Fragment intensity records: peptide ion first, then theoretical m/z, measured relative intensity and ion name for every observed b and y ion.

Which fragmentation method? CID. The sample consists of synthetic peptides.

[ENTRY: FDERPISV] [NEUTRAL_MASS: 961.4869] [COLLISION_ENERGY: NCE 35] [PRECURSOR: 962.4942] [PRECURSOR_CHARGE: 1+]
	845.415; 1 b7
	700.399; 100 y6
	571.356; 7 y5
	548.246; 5 b4
	415.255; 2 y4

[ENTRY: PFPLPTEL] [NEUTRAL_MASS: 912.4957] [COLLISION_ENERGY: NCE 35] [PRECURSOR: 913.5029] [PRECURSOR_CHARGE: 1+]
	816.450; 10 y7
	782.408; 20 b7
	669.382; 100 y6
	653.366; 3 b6
	572.329; 3 y5
	552.318; 2 b5
	459.245; 73 y4
	455.265; 20 b4
	362.192; 2 y3
	342.181; 7 b3

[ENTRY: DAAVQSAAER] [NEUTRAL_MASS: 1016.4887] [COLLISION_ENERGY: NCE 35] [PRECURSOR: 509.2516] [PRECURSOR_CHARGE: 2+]
	843.384; 5 b9
	831.432; 12 y8
	760.395; 29 y7
	714.342; 4 b8
	661.326; 100 y6
	643.305; 11 b7
	572.267; 9 b6
	533.268; 39 y5
	485.235; 16 b5
	451.738; 8 y9++
	446.236; 13 y4
	416.220; 14 y8++
	380.701; 8 y7++
	375.199; 14 y3
	357.177; 43 b4
	331.167; 3 y6++
	304.162; 7 y2
	258.108; 38 b3
	187.071; 11 b2
	175.119; 5 y1

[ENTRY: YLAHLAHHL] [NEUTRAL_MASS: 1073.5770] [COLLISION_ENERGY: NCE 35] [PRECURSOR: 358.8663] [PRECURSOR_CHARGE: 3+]
	590.341; 4 y5
	485.251; 2 b4
	477.257; 4 y4
	472.248; 5 b8++
	456.264; 32 y8++
	406.220; 3 y3
	403.719; 2 b7++
	399.722; 100 y7++
	364.204; 4 y6++
	295.674; 5 y5++
	277.155; 10 b2
	269.161; 2 y2
	136.078; 13 Imm-Y

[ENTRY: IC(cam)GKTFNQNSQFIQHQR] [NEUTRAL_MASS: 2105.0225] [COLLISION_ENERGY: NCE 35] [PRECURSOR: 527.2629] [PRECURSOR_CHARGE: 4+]
	828.448; 2 y6
	824.403; 5 y13++
	713.333; 3 b12++
	700.345; 2 y11++
	681.379; 2 y5
	664.987; 100 y16+++
	644.644; 2 b16+++
	643.323; 4 y10++
	639.798; 2 b11++
	611.643; 79 y15+++
	592.636; 1 y14+++
	579.294; 5 y9++
	575.769; 1 b10++
	568.295; 7 y4
	516.255; 5 y12+++
	478.757; 1 y7++
	475.232; 2 b8++
	467.232; 1 y11+++
	440.236; 4 y3
	414.727; 2 y6++
	341.193; 2 y5++
	303.178; 2 y2
	274.122; 3 b2

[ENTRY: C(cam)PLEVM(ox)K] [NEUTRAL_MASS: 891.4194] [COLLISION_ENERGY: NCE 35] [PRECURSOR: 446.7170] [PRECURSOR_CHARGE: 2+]
	746.321; 23 b6
	732.396; 28 y6
	635.343; 100 y5
	599.286; 13 b5
	522.259; 77 y4
	500.217; 26 b4
	393.217; 72 y3
	371.175; 49 b3
	366.702; 45 y6++
	318.175; 6 y5++
	294.148; 32 y2
	258.091; 19 b2
	147.113; 13 y1

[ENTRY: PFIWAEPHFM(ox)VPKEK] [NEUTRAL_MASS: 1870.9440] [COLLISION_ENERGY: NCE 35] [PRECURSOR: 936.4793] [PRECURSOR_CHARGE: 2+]
	1596.803; 2 b13
	1514.746; 13 y12
	1468.708; 1 b12
	1371.655; 39 b11
	1328.667; 21 y11
	1272.587; 8 b10
	1257.630; 23 y10
	1128.587; 100 y9
	1125.552; 9 b9
	1031.534; 5 y8
	978.483; 8 b8
	894.475; 13 y7
	887.953; 7 y14++
	863.427; 21 b14++
	841.424; 4 b7
	814.419; 24 y13++
	798.905; 3 b13++
	757.877; 23 y12++
	747.407; 8 y6
	744.372; 46 b6
	686.331; 1 b11++
	664.837; 2 y11++
	629.318; 3 y10++
	615.329; 21 b5
	600.372; 7 y5
	564.797; 4 y9++
	544.292; 10 b4
	516.271; 7 y8++
	501.303; 44 y4
	404.250; 2 y3
	358.213; 12 b3
	276.155; 1 y2

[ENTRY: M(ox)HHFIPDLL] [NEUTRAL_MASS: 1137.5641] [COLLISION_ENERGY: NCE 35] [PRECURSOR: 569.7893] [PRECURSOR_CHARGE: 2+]
	1007.477; 4 b8
	894.393; 10 b7
	854.477; 1 y7
	779.366; 1 b6
	682.313; 88 b5
	504.242; 100 b8++
	457.266; 73 y4
	447.700; 24 b7++
	422.160; 2 b3
	390.187; 1 b6++
	285.102; 2 b2
	245.186; 5 y2

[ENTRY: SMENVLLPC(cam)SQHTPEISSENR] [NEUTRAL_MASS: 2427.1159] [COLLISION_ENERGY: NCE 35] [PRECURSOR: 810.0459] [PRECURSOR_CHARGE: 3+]
	1169.555; 1 y10
	1105.529; 11 y19++
	1041.008; 4 y18++
	1032.496; 5 y9
	983.986; 4 y17++
	962.451; 2 b17++
	934.452; 100 y16++
	931.448; 8 y8
	918.935; 1 b16++
	884.455; 2 b8
	877.910; 46 y15++
	834.395; 2 y7
	821.368; 92 y14++
	787.402; 19 b7
	772.842; 8 y13++
	749.345; 3 b13++
	705.353; 3 y6
	698.821; 1 b12++
	692.826; 4 y12++
	674.318; 9 b6
	649.310; 2 y11++
	592.269; 4 y5
	585.281; 1 y10++
	561.234; 16 b5
	505.237; 1 y4
	462.165; 2 b4
	418.204; 1 y3
	348.122; 2 b3
	289.162; 1 y2

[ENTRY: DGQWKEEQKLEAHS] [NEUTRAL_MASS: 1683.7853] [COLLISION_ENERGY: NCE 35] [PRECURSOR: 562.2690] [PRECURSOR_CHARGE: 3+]
	1001.432; 15 b8
	873.374; 33 b7
	812.426; 7 y7
	790.379; 22 b13++
	756.876; 11 y12++
	744.331; 19 b6
	721.849; 26 b12++
	692.846; 100 y11++
	686.331; 26 b11++
	684.367; 56 y6
	621.809; 11 b10++
	615.289; 7 b5
	599.807; 33 y10++
	556.273; 63 y5
	535.759; 26 y9++
	501.220; 19 b8++
	487.194; 22 b4
	471.238; 22 y8++
	443.188; 19 y4
	437.190; 7 b7++
	406.717; 26 y7++
	342.687; 7 y6++
	314.146; 15 y3
	301.114; 19 b3
	278.640; 7 y5++
	243.109; 7 y2
	173.056; 7 b2